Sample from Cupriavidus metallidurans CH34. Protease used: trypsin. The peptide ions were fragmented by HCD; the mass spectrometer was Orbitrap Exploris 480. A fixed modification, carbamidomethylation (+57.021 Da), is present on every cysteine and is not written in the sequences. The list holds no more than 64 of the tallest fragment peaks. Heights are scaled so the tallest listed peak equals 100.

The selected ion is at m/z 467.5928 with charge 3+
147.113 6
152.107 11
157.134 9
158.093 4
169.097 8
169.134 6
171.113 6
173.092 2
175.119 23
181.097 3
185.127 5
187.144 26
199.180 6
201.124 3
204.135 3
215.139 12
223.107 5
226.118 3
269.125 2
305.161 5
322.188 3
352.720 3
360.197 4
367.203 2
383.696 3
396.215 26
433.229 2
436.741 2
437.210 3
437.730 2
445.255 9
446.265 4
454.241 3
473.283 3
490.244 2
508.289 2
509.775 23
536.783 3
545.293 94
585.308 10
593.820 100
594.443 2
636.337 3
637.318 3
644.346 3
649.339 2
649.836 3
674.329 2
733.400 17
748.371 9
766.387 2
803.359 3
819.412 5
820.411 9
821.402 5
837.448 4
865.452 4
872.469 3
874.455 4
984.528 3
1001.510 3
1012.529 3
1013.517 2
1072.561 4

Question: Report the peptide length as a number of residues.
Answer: 12 residues.

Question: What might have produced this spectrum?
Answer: LTPAERPQSVFR
Conf.: very strong

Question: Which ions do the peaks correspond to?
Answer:
y_1-NH3	158.093
int PA	169.097
y_1	175.119
a_2	187.144
b_2	215.139
int PQ	226.118
y_2-NH3	305.161
y_2	322.188
y_6++	367.203
y_10+++	396.215
y_7-NH3++	436.741
y_7++	445.255
int PAER	454.241
y_4	508.289
y_8++	509.775
y_9-NH3++	536.783
y_9++	545.293
y_10-NH3++	585.308
y_10++	593.820
y_11++	644.346
y_6	733.400
y_7-NH3	872.469
y_8-NH3	1001.510
y_9-NH3	1072.561